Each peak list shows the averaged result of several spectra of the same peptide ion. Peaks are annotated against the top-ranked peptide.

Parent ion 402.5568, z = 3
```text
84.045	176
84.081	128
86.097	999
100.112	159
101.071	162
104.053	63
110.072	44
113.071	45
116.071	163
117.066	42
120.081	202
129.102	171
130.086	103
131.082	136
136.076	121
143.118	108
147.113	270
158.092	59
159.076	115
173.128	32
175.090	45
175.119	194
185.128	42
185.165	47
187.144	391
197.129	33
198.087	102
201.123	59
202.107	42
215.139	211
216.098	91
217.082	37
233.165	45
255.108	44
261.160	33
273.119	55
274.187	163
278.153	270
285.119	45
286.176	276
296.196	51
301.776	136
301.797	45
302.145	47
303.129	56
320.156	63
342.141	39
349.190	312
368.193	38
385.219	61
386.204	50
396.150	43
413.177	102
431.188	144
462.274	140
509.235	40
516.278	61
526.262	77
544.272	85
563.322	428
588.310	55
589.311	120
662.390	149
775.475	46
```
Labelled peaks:
147.113  y1 +K
278.153  y2 +M
349.190  y3 +A
462.274  y4 +L
563.322  y5 +T
662.390  y6 +V
775.475  y7 +L
159.076  b2 +AS
216.098  b3 +G
303.129  b4 +S
431.188  b5 +Q
544.272  b6 +L
129.102  y1-H2O
130.086  y1-NH3
198.087  b3-H2O
285.119  b4-H2O
413.177  b5-H2O
526.262  b6-H2O
131.082  a2
516.278  a6
173.128  int VT-CO
185.128  int LA
187.144  int TL-CO
197.129  int TL-H2O
201.123  int VT
215.139  int TL
255.108  int GSQ-H2O
273.119  int GSQ
286.176  int TLA
386.204  int GSQL
84.045  imm(Q-NH3)
84.081  imm(K-NH3)
86.097  imm(L/I)
101.071  imm(Q)
104.053  imm(M)
Possible peptides:
* ASGSQLVTLAMK (very strong, 99%)
Modifications: none; Formula: C51H92N14O17S; Calculated monoisotopic mass: 1204.6486 Da; Bonds covered: 10 of 11; From protein: Thiazole synthase (thiG, P30139); Order not shown by the fragments: A1-S2

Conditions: The sample is from Escherichia coli. Precursors were fragmented using HCD.